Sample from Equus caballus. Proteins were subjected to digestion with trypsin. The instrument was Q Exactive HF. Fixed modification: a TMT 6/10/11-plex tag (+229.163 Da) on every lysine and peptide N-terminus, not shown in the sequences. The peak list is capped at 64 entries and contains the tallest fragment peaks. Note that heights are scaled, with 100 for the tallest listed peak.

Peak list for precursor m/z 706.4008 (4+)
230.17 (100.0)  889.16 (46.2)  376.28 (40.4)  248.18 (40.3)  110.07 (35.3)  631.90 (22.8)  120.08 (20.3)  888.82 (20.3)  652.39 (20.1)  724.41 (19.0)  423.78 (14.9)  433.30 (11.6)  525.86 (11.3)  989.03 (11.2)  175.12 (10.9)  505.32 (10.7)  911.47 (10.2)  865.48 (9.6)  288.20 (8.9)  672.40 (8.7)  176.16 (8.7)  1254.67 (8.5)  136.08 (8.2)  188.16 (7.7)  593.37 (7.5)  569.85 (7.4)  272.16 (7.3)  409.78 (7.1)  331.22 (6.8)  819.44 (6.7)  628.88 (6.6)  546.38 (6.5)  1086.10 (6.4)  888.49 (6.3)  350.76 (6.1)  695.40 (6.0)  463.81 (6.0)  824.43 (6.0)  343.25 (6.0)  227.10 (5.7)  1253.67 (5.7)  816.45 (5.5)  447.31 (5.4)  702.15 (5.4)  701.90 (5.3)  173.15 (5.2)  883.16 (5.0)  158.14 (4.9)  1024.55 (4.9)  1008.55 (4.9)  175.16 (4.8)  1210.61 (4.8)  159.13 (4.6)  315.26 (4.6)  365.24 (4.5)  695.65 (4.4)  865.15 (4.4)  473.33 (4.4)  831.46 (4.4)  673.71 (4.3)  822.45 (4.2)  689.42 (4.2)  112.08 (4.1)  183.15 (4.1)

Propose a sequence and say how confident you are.
TTGKPIEASIRGELSGDFEK
P(correct): 99%
Other contenders: none found

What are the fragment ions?
- intact tag, 230.17
- y1+, 376.28
- imm(F), 120.08
- y3+, 652.39
- b17+++, 724.41
- b4++, 423.78
- y16++, 989.03
- y2+, 505.32
- y6+, 911.47
- b9++, 672.40
- b7++, 593.37
- internal ASI, 272.16
- b1+, 331.22
- y13++, 819.44
- b8++, 628.88
- b17++, 1086.10
- y5+, 824.43
- b19+++, 816.45
- precursor-NH3++++, 702.15
- precursor-H2O++++, 701.90
- y7+, 1024.55
- y9+, 1210.61
- y19+++, 831.46

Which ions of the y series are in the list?
y1, y2, y3, y5, y6, y7, y9, y13, y16 and y19.

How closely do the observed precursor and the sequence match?
Referenced to the computed m/z of 706.4021, the error is -1.9 ppm.